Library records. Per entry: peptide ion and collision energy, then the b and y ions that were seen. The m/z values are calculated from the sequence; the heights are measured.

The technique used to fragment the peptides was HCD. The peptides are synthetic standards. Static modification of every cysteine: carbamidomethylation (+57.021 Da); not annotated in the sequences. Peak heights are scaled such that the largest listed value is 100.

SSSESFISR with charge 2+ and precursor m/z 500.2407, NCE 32
912.44 8 y_8
825.41 85 y_7
738.38 41 y_6
609.34 100 y_5
522.30 31 y_4
375.24 29 y_3
262.15 23 y_2
175.12 33 y_1
175.07 29 b_2

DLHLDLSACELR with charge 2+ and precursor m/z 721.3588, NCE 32
1213.60 8 y_10
1076.54 79 y_9
963.46 100 y_8
848.43 37 y_7
794.40 1 b_7
735.35 30 y_6
707.37 5 b_6
663.85 8 y_11++
648.31 10 y_5
607.30 67 y_10++
594.29 16 b_5
577.28 5 y_4
479.26 14 b_4
417.25 1 y_3
366.18 85 b_3
288.20 15 y_2
229.12 2 b_2
175.12 13 y_1

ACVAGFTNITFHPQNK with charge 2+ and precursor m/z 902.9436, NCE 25
1474.74 26 y_13
1403.71 28 y_12
1346.69 8 y_11
1319.62 45 b_12
1199.62 52 y_10
1098.57 27 y_9
984.53 7 y_8
934.45 20 b_9
871.44 100 y_7
867.43 14 y_15++
821.36 5 b_8
787.41 27 y_14++
770.39 17 y_6
737.88 41 y_13++
702.36 19 y_12++
623.33 34 y_5
606.27 17 b_6
486.27 99 y_4
459.20 5 b_5
402.18 18 b_4
331.14 41 b_3
232.08 39 b_2

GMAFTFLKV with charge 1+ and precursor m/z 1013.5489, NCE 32
655.29 60 b_6
607.38 33 y_5
508.22 56 b_5
506.33 52 y_4
407.17 44 b_4
359.27 52 y_3
260.11 80 b_3
246.18 100 y_2
189.07 29 b_2

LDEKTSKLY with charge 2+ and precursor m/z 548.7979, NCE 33
983.50 20 y_8
915.51 16 b_8
868.48 16 y_7
802.43 46 b_7
739.43 26 y_6
674.34 13 b_6
611.34 29 y_5
587.30 15 b_5
510.29 10 y_4
492.26 29 y_8++
486.26 14 b_4
458.26 31 b_8++
434.74 18 y_7++
423.26 7 y_3
401.72 17 b_7++
370.22 10 y_6++
358.16 15 b_3
295.17 30 y_2
229.12 45 b_2
182.08 100 y_1

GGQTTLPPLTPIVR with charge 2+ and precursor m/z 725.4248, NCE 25
1207.74 2 y_11
1106.69 4 y_10
1005.65 10 y_9
892.56 100 y_8
795.51 3 y_7
585.37 1 y_5
558.29 10 b_6
484.32 2 y_4
446.78 11 y_8++
445.20 3 b_5
344.16 2 b_4
243.11 2 b_3

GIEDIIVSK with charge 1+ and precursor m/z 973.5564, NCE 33
827.45 2 b_8
803.45 4 y_7
740.42 9 b_7
674.41 6 y_6
641.35 27 b_6
559.38 13 y_5
528.27 100 b_5
446.30 35 y_4
415.18 96 b_4
333.21 35 y_3
300.16 11 b_3
234.14 26 y_2
171.11 19 b_2
147.11 6 y_1